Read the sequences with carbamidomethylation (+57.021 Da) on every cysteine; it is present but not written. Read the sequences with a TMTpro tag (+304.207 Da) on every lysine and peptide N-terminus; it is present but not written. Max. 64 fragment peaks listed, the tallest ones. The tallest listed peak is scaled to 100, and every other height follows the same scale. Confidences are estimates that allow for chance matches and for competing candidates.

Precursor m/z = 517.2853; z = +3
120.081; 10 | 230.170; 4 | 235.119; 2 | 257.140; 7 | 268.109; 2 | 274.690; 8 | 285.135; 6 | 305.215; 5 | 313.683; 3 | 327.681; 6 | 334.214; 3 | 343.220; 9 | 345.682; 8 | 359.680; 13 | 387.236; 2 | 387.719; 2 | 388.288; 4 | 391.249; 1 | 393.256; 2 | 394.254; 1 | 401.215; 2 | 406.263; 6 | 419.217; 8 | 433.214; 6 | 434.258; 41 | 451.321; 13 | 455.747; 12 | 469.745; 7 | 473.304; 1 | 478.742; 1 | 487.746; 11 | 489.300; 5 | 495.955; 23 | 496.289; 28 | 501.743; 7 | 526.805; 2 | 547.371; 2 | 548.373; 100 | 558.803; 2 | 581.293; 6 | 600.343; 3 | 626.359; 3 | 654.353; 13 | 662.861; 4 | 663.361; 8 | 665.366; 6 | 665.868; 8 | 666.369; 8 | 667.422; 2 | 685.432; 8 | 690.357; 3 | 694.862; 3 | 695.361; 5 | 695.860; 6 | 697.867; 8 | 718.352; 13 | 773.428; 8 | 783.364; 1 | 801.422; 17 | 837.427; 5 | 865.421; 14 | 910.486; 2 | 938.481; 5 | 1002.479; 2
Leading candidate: EM(ox)HFHPK [confident, 99%]
PTMs: oxidation on M2
Elemental formula: C58[13C]14H110N14[15N]4O17S
Calculated mass: 1548.8368 Da
Ion assignments:
* 548.373 = y2
* 434.258 = b1
* 496.289 = parent-CH4SO^3 M+1
* 495.955 = parent-CH4SO^3
* 801.422 = b4-CH4SO
* 865.421 = b4
* 451.321 = y1
* 359.680 = b3^2
* 718.352 = b3
* 654.353 = b3-CH4SO
* 120.081 = Imm-F
* 343.220 = y3^2
* 685.432 = y3
* 274.690 = y2^2
* 501.743 = b5^2
* 257.140 = internal-HF-CO
* 406.263 = a1
* 285.135 = internal-HF
* 433.214 = b4^2
* 581.293 = b2
* 305.215 = tag ion
* 837.427 = a4
* 938.481 = b5-CH4SO
* 690.357 = a3
* 1002.479 = b5
* 667.422 = y3-H2O
* 235.119 = internal-HP
* 558.803 = y6^2
* 526.805 = y6-CH4SO^2

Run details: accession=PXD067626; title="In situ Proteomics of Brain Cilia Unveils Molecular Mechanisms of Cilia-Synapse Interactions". Sample from Mus musculus. Conditions of this sample: extract: streptavidin-enriched biotinylated proteins; fraction: fraction 6. The protease used was trypsin. Fragmentation: HCD.